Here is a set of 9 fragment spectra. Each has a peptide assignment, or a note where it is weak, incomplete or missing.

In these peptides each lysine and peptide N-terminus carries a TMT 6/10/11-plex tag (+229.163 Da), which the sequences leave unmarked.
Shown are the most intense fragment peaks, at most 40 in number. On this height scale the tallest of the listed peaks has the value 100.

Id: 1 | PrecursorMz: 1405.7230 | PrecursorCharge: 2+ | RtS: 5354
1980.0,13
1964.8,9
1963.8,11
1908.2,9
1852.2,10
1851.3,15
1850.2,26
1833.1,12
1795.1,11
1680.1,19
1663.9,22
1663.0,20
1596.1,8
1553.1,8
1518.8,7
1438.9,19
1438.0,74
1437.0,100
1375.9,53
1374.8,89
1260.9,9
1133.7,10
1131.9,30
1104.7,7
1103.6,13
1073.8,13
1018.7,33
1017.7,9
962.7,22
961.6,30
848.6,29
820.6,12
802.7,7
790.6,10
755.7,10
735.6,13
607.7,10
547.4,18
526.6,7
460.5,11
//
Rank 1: N[+0.9840]DFQLIGIQDGYLSLLQDSGEVR
Conf.: high
Next best: NDFQ[+0.9840]LIGIQDGYLSLLQDSGEVR (very low)
These differ only in where the modification sits.
Fragment annotation for the leading candidate:
ion	m/z
y5	547.4
y7	790.6
y10	1103.6
y13	1437.0
y15	1680.1
y17	1850.2
b4	735.6
b5	848.6
b6	961.6
b7	1018.7
b8	1131.9
b10	1374.8
b14	1795.1
b15	1908.2
y15-NH3	1663.0
y17-NH3	1833.1
a5	820.6
y4 or b2	460.5
b6 iso1	962.7
y10 iso1	1104.7
b10 iso1	1375.9
y13 iso1	1438.0
y15-NH3 iso1	1663.9
y17 iso1	1851.3

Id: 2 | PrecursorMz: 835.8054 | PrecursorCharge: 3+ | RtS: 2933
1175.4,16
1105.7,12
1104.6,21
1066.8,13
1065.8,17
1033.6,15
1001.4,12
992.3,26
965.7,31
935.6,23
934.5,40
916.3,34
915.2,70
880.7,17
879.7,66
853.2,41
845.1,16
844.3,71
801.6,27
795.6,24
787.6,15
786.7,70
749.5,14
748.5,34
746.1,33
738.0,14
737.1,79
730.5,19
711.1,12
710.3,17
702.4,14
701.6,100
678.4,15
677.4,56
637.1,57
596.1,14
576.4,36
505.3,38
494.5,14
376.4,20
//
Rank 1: unidentified

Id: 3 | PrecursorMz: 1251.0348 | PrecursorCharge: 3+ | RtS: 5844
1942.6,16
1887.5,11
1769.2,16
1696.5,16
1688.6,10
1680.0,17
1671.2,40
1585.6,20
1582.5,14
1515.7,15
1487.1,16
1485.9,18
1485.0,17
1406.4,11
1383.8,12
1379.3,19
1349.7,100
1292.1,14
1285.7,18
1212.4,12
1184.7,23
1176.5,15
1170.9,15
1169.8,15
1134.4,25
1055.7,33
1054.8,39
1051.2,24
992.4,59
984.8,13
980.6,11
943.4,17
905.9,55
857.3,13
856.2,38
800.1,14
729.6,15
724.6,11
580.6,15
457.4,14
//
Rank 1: N[+0.9840]IILEEGKEILVGDVGQTVDDPYATFVK
Conf.: low
Next best: NIILEEGKEILVGDVGQTVDDPYATFVK selected as M+1 (very low)
Fragment annotation for the leading candidate:
ion	m/z
y7	1054.8
y8	1169.8
y10	1383.8
y11	1485.0
y14	1769.2
y23 3+	980.6
b9	1485.9
b10 2+	800.1
b14 2+	992.4
b18 2+	1184.7
b20 2+	1292.1
b21 2+	1349.7
b27 2+	1688.6
y2-H2O	457.4
y7 iso1	1055.7
b9 iso1	1487.1

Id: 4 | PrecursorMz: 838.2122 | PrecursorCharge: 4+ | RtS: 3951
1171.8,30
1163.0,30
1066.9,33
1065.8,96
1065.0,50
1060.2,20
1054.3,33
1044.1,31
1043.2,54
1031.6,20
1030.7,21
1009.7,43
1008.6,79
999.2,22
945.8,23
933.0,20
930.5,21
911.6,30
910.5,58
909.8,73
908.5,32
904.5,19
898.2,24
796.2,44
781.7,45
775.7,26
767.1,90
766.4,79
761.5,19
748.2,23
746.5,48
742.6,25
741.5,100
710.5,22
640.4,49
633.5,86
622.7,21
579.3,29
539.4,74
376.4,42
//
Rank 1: TFTVTEKPEVIDASELTPAVTTYK and a sodium ion in place of a proton (+21.982 Da), position not fixed by the fragments
Conf.: high
Fragment annotation:
ion	m/z
y1	376.4
y2	539.4
y3	640.4
y4	741.5
y6	911.6
y7	1008.6
y12 2+	766.4
y15 2+	930.5
y17 2+	1043.2
b3	579.3
b6	908.5
b7 2+	633.5
b9 2+	746.5
b10 2+	796.2
b13 2+	945.8
b15 2+	1065.0
b17 2+	1171.8
b5-H2O	761.5
y4 iso1	742.6
y7 iso1	1009.7

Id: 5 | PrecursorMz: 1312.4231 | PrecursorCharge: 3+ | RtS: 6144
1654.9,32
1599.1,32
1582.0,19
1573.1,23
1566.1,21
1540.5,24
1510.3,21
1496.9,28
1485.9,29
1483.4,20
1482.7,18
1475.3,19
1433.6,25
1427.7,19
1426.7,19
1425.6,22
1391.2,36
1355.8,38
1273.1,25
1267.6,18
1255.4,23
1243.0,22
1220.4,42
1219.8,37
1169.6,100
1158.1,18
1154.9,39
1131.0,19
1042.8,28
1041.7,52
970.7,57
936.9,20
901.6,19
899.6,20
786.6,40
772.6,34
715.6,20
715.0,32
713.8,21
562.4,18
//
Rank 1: TISALAIAALAEAATPYGIESFDSVLKPLWK selected as M+1
Conf.: high
Fragment annotation:
ion	m/z
y2	562.4
y4	772.6
y6	1243.0
y8 2+	715.0
y16 2+	1169.6
y17 2+	1219.8
y18 2+	1255.4
y21 2+	1391.2
y23 2+	1482.7
b5	715.6
b6	786.6
b7	899.6
b8	970.7
b9	1041.7
b10	1154.9
b13 2+	713.8
b14	1496.9
b27 2+	1582.0
y25-H2O 2+	1566.1
b27-H2O 2+	1573.1
b9 iso1	1042.8

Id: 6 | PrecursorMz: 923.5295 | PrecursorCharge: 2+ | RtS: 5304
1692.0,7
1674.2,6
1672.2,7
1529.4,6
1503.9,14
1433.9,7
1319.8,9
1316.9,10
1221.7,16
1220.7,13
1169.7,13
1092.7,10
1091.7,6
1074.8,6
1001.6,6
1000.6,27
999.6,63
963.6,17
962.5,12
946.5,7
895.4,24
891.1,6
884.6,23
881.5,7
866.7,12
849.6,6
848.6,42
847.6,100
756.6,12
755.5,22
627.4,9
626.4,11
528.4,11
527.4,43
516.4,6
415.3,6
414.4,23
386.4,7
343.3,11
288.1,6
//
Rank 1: LALVEEN[+0.9840]GIFELLR
Conf.: very high
Fragment annotation:
ion	m/z
y2	288.1
y7	847.6
y8	962.5
y9	1091.7
y10	1220.7
y11	1319.8
y13	1503.9
b1	343.3
b2	414.4
b3	527.4
b4	626.4
b5	755.5
b6	884.6
b7	999.6
b9	1169.7
b10	1316.9
a2	386.4
b2 iso1	415.3
b3 iso1	528.4
b5 iso1	756.6
y7 iso1	848.6
b7 iso1	1000.6

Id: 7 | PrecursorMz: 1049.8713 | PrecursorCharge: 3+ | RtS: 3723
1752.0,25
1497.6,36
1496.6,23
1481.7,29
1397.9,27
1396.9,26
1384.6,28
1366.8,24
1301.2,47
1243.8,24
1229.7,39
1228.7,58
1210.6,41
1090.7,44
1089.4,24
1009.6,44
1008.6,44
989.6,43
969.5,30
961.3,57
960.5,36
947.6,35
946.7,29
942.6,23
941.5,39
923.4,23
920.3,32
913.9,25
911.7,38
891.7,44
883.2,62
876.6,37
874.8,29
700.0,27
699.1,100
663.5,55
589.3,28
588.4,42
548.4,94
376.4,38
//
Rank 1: AFKQYANDNGVDGVWT[-18.0106]YDDATK
Conf.: very low
Next best: AFKQYANDNGVDGVWTYD[-18.0106]DATK (very low); AFKQYANDNGVD[-18.0106]GVWTYDDATK (very low)
These differ only in where the modification sits.
Fragment annotation for the leading candidate:
ion	m/z
y1	376.4
y3	548.4
y4	663.5
y6	941.5
y8	1210.6
y10	1366.8
y11	1481.7
y14	1752.0
y14 2+	876.6
b8	1396.9
b8 2+	699.1
b12 2+	891.7
b13 2+	920.3
b14 2+	969.5
y6 iso1	942.6
b8 iso1	1397.9

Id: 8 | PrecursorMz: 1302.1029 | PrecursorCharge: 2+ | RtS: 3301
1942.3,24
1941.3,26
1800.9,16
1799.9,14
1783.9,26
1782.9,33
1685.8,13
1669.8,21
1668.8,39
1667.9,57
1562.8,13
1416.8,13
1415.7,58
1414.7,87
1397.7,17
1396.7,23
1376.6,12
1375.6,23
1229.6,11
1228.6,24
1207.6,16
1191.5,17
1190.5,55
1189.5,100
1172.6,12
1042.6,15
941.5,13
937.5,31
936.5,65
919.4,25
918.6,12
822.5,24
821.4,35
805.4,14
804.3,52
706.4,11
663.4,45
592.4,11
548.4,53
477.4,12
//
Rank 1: QYANDN[-17.0265]GVDGEWTYDDATK
Conf.: low
Next best: QYAN[-17.0265]DNGVDGEWTYDDATK (very low)
These differ only in where the modification sits.
Fragment annotation for the leading candidate:
ion	m/z
y2	477.4
y3	548.4
y4	663.4
y6	941.5
y7	1042.6
y8	1228.6
y10	1414.7
y13	1685.8
y14	1782.9
b3	592.4
b4	706.4
b5	821.4
b6	918.6
b9	1189.5
b11	1375.6
y10-H2O	1396.7
b5-NH3	804.3
b9-NH3	1172.6
b5-NH3 iso1	805.4
b9 iso1	1190.5
y8 iso1	1229.6
b11 iso1	1376.6
y10-H2O iso1	1397.7
y10 iso1	1415.7
y14 iso1	1783.9

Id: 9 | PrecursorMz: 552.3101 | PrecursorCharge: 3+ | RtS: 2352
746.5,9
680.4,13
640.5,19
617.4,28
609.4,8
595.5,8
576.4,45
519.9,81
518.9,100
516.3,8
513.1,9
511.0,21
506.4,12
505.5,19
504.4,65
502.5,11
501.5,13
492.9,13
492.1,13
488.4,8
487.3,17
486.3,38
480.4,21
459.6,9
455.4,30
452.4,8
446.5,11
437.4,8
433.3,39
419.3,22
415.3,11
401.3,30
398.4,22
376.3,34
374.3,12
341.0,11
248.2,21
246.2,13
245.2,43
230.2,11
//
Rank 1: LHEAN[+0.9840]NELQK
Conf.: moderate
Next best: LHEANN[+0.9840]ELQK (very low)
These differ only in where the modification sits.
Fragment annotation for the leading candidate:
ion	m/z
y1	376.3
y2	504.4
y3	617.4
y4	746.5
b2	480.4
b3	609.4
b4	680.4
b4 2+	341.0
b5 2+	398.4
b6 2+	455.4
b8 2+	576.4
b9 2+	640.5
y2-H2O	486.3
b6-H2O 2+	446.5
a2	452.4
y2-H2O iso1	487.3
y2 iso1	505.5

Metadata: The biological material was derived from Homo sapiens. Sample details: extract: KDM4C chromatin immunoprecipitation (RIME). Digest: trypsin. The spectra come from LTQ Orbitrap Velos, and fragmentation was by CID. MS2 resolution: low (0.5 m/z tolerance).